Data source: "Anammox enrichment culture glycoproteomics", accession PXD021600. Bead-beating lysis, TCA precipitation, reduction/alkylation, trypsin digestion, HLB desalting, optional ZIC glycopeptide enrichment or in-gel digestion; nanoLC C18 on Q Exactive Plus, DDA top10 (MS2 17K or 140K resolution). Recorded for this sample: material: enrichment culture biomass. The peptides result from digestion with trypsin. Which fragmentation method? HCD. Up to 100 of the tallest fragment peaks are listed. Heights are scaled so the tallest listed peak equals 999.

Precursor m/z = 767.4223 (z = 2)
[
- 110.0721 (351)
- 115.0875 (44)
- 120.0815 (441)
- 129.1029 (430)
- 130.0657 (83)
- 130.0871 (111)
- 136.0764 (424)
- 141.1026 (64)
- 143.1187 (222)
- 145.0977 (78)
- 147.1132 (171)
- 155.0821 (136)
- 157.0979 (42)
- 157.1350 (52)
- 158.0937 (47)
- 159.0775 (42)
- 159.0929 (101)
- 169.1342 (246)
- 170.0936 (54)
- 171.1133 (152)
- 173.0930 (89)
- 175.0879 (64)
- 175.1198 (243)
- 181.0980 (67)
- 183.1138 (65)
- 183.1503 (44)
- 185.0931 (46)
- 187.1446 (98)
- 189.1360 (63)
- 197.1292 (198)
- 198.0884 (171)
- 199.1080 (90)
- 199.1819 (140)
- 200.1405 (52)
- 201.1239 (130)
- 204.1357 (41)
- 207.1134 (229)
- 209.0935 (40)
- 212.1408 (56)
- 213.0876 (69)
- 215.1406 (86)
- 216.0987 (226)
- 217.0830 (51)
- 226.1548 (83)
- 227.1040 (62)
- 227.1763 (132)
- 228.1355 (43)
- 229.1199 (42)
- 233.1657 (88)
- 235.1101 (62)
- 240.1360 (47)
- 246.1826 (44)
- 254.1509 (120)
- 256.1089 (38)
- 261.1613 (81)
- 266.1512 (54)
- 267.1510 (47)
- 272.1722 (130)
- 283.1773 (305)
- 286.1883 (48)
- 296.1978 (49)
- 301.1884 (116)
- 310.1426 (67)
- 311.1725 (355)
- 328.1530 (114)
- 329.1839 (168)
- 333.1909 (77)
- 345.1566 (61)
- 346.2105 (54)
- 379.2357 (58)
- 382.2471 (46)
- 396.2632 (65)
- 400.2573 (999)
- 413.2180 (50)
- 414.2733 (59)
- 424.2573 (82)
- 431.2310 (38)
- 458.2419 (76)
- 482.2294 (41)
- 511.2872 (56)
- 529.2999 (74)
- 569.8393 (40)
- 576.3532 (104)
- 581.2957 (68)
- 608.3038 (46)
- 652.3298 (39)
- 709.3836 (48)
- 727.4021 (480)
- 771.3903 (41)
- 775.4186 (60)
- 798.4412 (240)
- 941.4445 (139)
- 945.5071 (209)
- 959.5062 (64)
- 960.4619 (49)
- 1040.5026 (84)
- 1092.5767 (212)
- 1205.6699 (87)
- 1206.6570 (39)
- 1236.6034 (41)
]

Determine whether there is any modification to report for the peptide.
No modification to report.

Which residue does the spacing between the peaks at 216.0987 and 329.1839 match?
Peak-to-peak difference 113.0852; matches leucine or isoleucine (L/I), residue mass 113.0841.

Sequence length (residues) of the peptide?
It has 15 residues.

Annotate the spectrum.
147.1132 [y1]; 246.1826 [y2]; 400.2573 [y4]; 529.2999 [y5]; 727.4021 [y7]; 798.4412 [y8]; 945.5071 [y9]; 1092.5767 [y10]; 1205.6699 [y11]; 216.0987 [b3]; 329.1839 [b4]; 129.1029 [y1-H2O]; 130.0871 [y1-NH3]; 382.2471 [y4-H2O]; 511.2872 [y5-H2O]; 198.0884 [b3-H2O]; 311.1725 [b4-H2O]; 424.2573 [b5-H2O]; 301.1884 [a4]; 254.1509 [int PGV]; 310.1426 [int PTE-H2O]; 328.1530 [int PTE]; 482.2294 [int PTEPG]; 581.2957 [int PTEPGV]; 120.0815 [imm(F)]

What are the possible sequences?
GGTILFFAPTEPGVK, probability 0.99
Likely also present: GIEPVVGFEFDAAGK (2+, m/z 768.39): 171.1133 [b2]; 204.1357 [y2]; 346.2105 [y4]; 608.3038 [y6]; 941.4445 [y9]; 1040.5026 [y10]